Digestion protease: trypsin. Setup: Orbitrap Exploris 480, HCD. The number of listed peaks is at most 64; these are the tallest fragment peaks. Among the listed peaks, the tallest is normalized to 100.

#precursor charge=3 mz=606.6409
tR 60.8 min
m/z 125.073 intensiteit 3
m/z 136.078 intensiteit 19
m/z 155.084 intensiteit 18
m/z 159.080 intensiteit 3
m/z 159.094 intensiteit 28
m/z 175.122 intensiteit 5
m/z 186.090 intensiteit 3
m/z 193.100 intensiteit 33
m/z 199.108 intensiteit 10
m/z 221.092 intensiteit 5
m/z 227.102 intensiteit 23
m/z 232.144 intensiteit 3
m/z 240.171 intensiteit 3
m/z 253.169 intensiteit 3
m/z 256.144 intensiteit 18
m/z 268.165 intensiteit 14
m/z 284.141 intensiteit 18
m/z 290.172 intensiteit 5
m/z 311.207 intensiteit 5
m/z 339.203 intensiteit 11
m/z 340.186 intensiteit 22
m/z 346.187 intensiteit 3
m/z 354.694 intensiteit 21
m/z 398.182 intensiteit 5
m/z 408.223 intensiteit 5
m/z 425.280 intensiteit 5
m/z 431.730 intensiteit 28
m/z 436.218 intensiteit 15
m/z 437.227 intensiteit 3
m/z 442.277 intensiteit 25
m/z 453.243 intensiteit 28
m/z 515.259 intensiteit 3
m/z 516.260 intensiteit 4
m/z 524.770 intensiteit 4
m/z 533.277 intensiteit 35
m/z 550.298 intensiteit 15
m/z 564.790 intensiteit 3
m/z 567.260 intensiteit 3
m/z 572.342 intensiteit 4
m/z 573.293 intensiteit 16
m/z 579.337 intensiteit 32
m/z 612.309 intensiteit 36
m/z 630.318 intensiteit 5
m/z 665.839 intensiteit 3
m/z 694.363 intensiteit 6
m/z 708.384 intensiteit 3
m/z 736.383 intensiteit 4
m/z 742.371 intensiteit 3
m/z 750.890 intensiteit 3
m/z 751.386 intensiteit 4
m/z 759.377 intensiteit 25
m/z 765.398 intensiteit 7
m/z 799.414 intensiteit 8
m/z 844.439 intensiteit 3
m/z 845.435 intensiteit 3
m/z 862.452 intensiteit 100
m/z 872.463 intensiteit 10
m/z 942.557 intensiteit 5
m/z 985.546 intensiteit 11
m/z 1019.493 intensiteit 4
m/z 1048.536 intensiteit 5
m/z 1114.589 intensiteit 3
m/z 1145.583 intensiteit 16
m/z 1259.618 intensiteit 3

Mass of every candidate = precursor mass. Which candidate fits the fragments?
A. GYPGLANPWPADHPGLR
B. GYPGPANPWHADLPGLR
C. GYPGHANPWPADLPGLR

Answer A: GYPGLANPWPADHPGLR.

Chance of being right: 0.99
Peak assignments: y8 at 862.452, y15+++ at 533.277, y5 at 579.337, y8++ at 431.730, int PGLAN at 453.243, y4 at 442.277, imm Y at 136.078, int PW at 284.141, int PW-CO at 256.144, y10 at 1145.583, y10++ at 573.293, int PGLANP at 550.298, int PGL at 268.165, int PGLA at 339.203, y15++ at 799.414, y7 at 765.398, y6 at 694.363, y9 at 1048.536, y11++ at 630.318, y5++ at 290.172, b2 at 221.092, int NPW at 398.182, y9++ at 524.770, y14++ iso1 at 751.386, y9-NH3++ at 516.260, y14++ at 750.890, y8-NH3 at 845.435, y11 at 1259.618, y8-H2O at 844.439, y12++ at 665.839, int PWPAD at 567.260, y14-NH3++ at 742.371